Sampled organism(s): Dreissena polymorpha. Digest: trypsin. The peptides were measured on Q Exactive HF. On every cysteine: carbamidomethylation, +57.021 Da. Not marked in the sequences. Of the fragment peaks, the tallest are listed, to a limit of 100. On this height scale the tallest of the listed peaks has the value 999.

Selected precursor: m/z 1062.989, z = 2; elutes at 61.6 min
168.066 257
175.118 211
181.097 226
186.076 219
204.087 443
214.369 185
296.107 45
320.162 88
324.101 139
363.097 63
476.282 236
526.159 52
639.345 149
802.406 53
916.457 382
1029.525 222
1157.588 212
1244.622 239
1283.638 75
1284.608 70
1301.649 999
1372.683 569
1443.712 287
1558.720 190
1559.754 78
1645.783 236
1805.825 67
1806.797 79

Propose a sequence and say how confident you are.
GVYCSDAAGSQINYYSTIR
ID confidence: firm, 99%

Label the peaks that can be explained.
175.118 y1, 476.282 y4, 639.345 y5, 802.406 y6, 916.457 y7, 1029.525 y8, 1157.588 y9, 1244.622 y10, 1301.649 y11, 1372.683 y12, 1443.712 y13, 1645.783 y15, 1805.825 y16, 320.162 b3, 1283.638 y11-H2O, 1284.608 y11-NH3, 296.107 int. YC-CO, 324.101 int. YC, 363.097 int. CSD, 526.159 int. YCSD

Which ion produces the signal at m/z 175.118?
Peak m/z 175.118 -> y1: the last residue (R), charge 1+.

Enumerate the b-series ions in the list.
b3.